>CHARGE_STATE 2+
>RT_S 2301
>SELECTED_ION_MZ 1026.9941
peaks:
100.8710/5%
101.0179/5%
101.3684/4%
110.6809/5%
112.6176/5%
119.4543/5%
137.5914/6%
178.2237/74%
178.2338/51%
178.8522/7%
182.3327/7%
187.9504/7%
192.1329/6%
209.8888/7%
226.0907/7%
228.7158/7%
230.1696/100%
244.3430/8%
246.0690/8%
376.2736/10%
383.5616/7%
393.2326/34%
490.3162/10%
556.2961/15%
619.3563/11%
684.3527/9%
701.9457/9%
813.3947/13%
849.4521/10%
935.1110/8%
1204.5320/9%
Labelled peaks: {"y1 +K[+229.1629]": 376.27, "y2 +N": 490.32, "y3 +E": 619.36, "y5 +TE": 849.45, "b1 +[+229.1629]-Y": 393.23, "b2 +Y": 556.30, "b3 +Q": 684.35, "b4 +E": 813.39, "b7 +FED": 1204.53, "intact tag": 230.17}
Match: [+229.1629]-YYQEFEDTEENK[+229.1629] [99%]
Mods: a TMT 6/10/11-plex tag on the N-terminus and a TMT 6/10/11-plex tag on K12; Theoretical neutral mass: 2051.9730 Da; Share of listed intensity explained: 47%; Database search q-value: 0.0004; Source protein: ADP-ribosylation factor-like protein 2-binding protein (Arl2bp, Q4V8C5)

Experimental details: The specimen is from Rattus norvegicus. Peptides were produced with trypsin as the protease. MS instrument: Q Exactive | fragmentation: HCD.